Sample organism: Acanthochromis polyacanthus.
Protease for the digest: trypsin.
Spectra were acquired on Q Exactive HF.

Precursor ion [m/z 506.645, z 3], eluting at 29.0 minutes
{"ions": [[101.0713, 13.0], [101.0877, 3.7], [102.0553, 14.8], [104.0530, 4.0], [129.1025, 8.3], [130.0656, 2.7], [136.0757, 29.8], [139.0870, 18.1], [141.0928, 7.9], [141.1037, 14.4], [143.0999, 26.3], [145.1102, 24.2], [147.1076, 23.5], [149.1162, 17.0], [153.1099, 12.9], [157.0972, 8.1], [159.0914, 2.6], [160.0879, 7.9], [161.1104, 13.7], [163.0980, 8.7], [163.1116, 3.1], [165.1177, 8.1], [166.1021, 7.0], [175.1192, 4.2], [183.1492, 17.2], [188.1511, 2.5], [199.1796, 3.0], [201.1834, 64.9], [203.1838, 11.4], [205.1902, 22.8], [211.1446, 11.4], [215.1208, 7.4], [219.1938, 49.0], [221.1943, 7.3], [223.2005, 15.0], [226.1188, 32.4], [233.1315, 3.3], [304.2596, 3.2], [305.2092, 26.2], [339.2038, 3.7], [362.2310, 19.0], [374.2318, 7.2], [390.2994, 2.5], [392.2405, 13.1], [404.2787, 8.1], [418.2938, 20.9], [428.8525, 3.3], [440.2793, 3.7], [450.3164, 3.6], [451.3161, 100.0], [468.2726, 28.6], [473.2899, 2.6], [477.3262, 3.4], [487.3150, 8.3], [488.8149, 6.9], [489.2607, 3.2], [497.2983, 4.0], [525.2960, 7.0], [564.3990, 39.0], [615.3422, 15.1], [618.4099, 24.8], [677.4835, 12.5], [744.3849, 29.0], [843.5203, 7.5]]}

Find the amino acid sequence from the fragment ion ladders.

Precursor record: m/z 506.645 | charge 3+ | neutral mass 1516.913 Da.

Stepping through the y ions from the C-terminus, beginning from water plus a proton (19.018):
y1 451.3161: +432.2983 = K(+304.21)
y2 564.3990: +113.0829 = L/I
y3 677.4835: +113.0845 = L/I
From the end of the y ladder to the whole peptide (MH+): 840.44 = a stretch that the mass alone does not identify

With a proton (1.007) as the starting point, the b ladder from the N-terminus reads:
b1 468.2726: +467.2653 = Y with the terminal +304.21
b2 615.3422: +147.0696 = F
b3 744.3849: +129.0427 = E

b 744.3849 plus y 677.4835 differs from the neutral mass plus two protons by 97.06 = P

Calculated mass 1516.911 Da; matched peptide [+304.2054]-YFEPLIK[+304.2054]. Telling L from I takes more than these masses.

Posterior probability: 0.98
Peak annotations: y1 451.32, y2 564.40, y3 677.48, b1 468.27, b2 615.34, b3 744.38, a1 440.28, Imm-E 102.06, Imm-Y 136.08, whole tag 305.21